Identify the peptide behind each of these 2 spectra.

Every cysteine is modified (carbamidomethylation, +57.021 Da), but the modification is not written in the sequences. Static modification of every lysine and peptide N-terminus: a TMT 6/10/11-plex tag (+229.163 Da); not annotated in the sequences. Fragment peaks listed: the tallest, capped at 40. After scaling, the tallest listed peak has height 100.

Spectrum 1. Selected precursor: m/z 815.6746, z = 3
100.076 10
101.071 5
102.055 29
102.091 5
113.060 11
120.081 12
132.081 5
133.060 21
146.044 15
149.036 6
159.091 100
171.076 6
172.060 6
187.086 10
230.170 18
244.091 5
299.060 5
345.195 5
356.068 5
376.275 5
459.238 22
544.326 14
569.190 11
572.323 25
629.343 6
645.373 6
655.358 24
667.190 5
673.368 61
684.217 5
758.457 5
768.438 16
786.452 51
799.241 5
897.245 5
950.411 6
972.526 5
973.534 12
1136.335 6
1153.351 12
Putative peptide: DNLTLWTSDQQDDDGGEGNN + a sodium ion in place of a proton (+21.982 Da) (site open)
Reliability: fairly confident, 90%
Explained peaks: 133.06 y1, 569.19 y6, 684.22 y7, 799.24 y8, 345.20 b1, 459.24 b2, 572.32 b3, 673.37 b4, 786.45 b5, 972.53 b6, 667.19 y7-NH3, 897.25 y9-NH3, 1153.35 y11-NH3, 655.36 b4-H2O, 768.44 b5-H2O, 544.33 a3, 645.37 a4, 758.46 a5, 244.09 int(DQ), 101.07 immonium Q, 159.09 immonium W, 230.17 cleaved tag

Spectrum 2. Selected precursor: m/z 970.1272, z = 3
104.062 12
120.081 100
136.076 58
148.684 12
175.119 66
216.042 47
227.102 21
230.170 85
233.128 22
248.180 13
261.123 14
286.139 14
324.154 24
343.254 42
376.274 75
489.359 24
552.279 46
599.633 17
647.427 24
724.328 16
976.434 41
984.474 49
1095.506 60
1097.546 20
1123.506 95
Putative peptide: LFEY(ph)GGFPPESNYLFLGDYVDR as its M+1 isotope
Reliability: fairly confident, 85%
Not ruled out: other - doubtful, 15%
Mods: phosphorylation on Y4
Explained peaks: 175.12 y1, 552.28 y4, 724.33 y6, 984.47 y8, 1097.55 y9, 343.25 b1, 976.43 b6, 1123.51 b7, 1095.51 a7, 227.10 int(PE), 286.14 int(LGD), 324.15 int(PPE), 120.08 immonium F, 136.08 immonium Y, 216.04 immonium Y(ph), 230.17 cleaved tag

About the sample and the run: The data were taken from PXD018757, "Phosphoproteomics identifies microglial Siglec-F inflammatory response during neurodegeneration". Sample origin: Mus musculus. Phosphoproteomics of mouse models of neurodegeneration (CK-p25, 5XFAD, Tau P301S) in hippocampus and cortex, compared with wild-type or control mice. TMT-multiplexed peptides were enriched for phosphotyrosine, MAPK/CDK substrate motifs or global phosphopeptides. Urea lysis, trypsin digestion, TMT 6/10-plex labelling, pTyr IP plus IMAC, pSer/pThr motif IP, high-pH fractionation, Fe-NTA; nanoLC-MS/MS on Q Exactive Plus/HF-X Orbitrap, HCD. The peptides result from digestion with trypsin. Which fragmentation method? HCD.